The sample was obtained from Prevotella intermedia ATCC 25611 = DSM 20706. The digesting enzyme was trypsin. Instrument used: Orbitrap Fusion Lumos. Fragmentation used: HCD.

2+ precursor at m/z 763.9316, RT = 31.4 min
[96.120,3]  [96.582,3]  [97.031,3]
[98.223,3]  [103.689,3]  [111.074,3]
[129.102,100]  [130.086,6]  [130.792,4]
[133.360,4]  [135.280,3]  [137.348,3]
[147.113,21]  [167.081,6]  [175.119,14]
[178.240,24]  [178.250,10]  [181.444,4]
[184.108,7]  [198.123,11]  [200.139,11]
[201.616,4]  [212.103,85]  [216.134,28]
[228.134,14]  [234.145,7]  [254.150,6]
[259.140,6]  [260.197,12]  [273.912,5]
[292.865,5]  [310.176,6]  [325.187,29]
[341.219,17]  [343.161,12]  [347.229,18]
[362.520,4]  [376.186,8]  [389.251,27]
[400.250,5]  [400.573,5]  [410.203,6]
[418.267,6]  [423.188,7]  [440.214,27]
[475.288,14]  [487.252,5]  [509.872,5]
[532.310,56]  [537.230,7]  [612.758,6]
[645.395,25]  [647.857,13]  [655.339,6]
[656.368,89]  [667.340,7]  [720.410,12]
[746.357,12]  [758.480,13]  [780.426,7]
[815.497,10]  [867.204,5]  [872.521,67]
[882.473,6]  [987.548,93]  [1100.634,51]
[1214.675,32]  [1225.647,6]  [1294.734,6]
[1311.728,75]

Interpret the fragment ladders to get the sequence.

A precursor at m/z 763.9316 with charge 2+ means a neutral mass of 1525.849 Da.

y ions in order from the C-terminus, measured from water plus a proton (19.018):
y1 147.113: +128.095 = K
y2 260.197: +113.084 = L/I
y3 347.229: +87.032 = S
y4 418.267: +71.038 = A
y5 475.288: +57.021 = G
y6 532.310: +57.022 = G
y7 645.395: +113.085 = L/I
y8 758.480: +113.085 = L/I
y9 815.497: +57.017 = G
y10 872.521: +57.024 = G
y11 987.548: +115.027 = D
y12 1100.634: +113.086 = L/I
y13 1214.675: +114.041 = N
y14 1311.728: +97.053 = P
Remainder from the last y ion to MH+: 215.13 = possibly K + S

Here is the b series, read from the N-terminus and starting from a proton (1.007):
b2 216.134: +215.127 = possibly K + S
b ion 655.339: +439.205 = a stretch of undetermined residues
b ion 882.473: +227.134 = possibly A + R, or L/I + N, or Q + V

Putting the steps together: <215.127>PNLDGGLLGGASLK. This is not a full sequence. Any L could be I.

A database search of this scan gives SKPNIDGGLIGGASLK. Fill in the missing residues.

SK accounts for the 215.127 gap (calc. 215.127).
Its calculated mass is 1525.846 Da, and the precursor gives 1525.849.

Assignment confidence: 0.99
Matched peaks: 129.102 -> y1-H2O | 987.548 -> y11 | 656.368 -> y14²⁺ | 212.103 -> int PN | 1311.728 -> y14 | 872.521 -> y10 | 532.310 -> y6 | 1100.634 -> y12 | 1214.675 -> y13 | 325.187 -> int PNI | 216.134 -> b2 | 440.214 -> int PNID | 645.395 -> y7 | 147.113 -> y1 | 347.229 -> y3 | 341.219 -> int GGLI | 475.288 -> y5 | 228.134 -> int NI | 647.857 -> y14-NH3²⁺ | 758.480 -> y8 | 720.410 -> y15²⁺ | 260.197 -> y2 | 343.161 -> int NID | 200.139 -> int NI-CO | 198.123 -> b2-H2O | 815.497 -> y9 | 184.108 -> int PN-CO | 130.086 -> y1-NH3 | 882.473 -> b9 | 418.267 -> y4 | 410.203 -> b4-NH3 | 655.339 -> b6